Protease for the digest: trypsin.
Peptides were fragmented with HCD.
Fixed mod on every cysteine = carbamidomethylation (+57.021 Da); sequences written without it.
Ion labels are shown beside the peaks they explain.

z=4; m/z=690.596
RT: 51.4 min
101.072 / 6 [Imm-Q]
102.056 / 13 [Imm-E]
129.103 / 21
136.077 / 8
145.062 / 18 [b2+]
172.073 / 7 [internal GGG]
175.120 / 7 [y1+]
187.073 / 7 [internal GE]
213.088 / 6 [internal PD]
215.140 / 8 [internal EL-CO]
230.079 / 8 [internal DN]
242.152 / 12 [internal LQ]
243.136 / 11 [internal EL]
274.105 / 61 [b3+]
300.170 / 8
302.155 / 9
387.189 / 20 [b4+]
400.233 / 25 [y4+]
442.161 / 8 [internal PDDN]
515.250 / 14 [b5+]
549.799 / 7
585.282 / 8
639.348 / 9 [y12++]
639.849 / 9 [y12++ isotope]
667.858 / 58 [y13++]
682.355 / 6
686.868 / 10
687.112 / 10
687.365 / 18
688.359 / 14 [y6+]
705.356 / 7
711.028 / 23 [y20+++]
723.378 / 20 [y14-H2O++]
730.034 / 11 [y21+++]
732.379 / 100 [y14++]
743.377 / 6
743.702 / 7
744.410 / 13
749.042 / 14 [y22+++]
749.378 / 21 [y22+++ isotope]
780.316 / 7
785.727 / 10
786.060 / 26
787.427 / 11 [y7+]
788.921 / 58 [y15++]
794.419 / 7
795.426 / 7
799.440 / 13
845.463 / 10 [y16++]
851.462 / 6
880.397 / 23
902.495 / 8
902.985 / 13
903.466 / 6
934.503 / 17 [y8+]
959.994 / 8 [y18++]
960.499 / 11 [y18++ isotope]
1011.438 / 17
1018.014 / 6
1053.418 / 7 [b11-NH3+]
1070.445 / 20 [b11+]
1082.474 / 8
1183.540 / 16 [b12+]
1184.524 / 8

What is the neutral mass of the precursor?
With 1.00728 as the proton mass, (m/z − 1.00728) × 4 = 2758.355 Da.

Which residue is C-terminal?
Arginine, symbol R.

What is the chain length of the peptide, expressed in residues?
It contains 27 residues.

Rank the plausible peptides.
SGELQGGPDDNLIEGGGTKFVCKPGAR (confidence 99%)